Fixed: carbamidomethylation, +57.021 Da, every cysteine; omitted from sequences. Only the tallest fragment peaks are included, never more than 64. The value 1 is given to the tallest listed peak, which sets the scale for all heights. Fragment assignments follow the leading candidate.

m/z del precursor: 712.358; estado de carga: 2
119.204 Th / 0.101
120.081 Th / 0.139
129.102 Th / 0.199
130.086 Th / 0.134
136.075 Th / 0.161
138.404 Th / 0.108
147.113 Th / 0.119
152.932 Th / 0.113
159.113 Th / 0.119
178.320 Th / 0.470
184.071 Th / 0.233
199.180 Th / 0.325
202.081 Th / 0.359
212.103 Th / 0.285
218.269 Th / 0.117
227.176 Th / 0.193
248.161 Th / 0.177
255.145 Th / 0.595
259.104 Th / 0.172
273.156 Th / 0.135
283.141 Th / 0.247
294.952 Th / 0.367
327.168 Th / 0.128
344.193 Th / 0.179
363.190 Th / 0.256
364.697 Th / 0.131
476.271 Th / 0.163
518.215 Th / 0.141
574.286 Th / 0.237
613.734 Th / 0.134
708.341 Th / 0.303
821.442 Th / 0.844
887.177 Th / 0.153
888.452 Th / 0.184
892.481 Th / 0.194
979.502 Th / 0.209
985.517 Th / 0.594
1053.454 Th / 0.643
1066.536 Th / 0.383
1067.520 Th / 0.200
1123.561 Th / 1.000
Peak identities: 120.081 (F immonium); 129.102 (y1-H2O); 130.086 (y1-NH3); 147.113 (y1); 184.071 (b3-H2O); 202.081 (b3); 248.161 (y2); 283.141 (b4-H2O); 363.190 (y3); 476.271 (y4); 574.286 (int PFTID); 821.442 (y7); 892.481 (y8); 979.502 (y9); 1066.536 (y10); 1123.561 (y11)
Interpretation: GGSVGSSAPFTIDTK
Probability: 0.99
Alternatives: nothing close
PTMs: none; Theoretical neutral mass: 1422.6991 Da; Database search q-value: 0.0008; Organism: Xenopus laevis; Measured neutral mass: 1422.701 Da; Stretches of unproven order: G1-S3, P9-T11

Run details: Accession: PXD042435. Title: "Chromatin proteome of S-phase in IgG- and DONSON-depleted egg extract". Sample from Xenopus laevis. Recorded for this sample: material: egg extract replicating chromatin; fraction: band 02. enzyme=trypsin. Mass spectrometer used: Orbitrap Fusion Lumos.